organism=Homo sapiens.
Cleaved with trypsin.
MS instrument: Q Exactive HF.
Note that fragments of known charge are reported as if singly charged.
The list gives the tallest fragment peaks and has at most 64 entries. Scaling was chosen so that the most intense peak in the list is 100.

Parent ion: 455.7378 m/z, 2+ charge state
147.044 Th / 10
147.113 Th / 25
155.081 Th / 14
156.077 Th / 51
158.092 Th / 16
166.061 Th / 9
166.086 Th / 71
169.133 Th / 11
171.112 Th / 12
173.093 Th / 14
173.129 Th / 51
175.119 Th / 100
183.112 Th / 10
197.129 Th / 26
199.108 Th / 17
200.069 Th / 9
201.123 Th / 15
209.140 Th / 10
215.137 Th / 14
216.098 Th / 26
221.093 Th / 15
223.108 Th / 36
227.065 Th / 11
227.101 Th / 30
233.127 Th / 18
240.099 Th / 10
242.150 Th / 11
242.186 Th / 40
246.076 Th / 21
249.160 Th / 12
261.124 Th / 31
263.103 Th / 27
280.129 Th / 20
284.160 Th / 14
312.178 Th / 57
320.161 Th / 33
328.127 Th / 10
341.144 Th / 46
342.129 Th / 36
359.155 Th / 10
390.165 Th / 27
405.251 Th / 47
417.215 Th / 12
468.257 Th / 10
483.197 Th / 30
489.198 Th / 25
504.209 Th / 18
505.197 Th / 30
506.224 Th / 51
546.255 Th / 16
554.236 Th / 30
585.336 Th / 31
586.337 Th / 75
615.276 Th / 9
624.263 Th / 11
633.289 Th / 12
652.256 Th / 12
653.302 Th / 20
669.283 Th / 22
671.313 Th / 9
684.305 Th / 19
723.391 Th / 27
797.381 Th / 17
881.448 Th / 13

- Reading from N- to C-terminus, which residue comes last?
  F = phenylalanine.

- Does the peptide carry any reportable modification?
  No, nothing to report.

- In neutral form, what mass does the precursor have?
  First m/z − 1.00728, then × 2: 909.461 Da.

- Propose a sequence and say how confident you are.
  IKYPENF
Assignment confidence: confident
Alternative assignments: -

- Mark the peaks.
  166.09 = y1 | 280.13 = y2 | 506.22 = y4 | 669.28 = y5 | 797.38 = y6 | 242.19 = b2 | 405.25 = b3 | 263.10 = y2-NH3 | 489.20 = y4-NH3 | 652.26 = y5-NH3 | 341.14 = int PEN | 390.17 = int YPE | 504.21 = int YPEN

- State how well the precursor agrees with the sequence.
  Error +1.6 ppm vs. calculated m/z 455.7371.

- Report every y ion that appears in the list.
  y1, y2, y4, y5 and y6.

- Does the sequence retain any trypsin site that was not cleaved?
  Yes: after K2 (1 in all).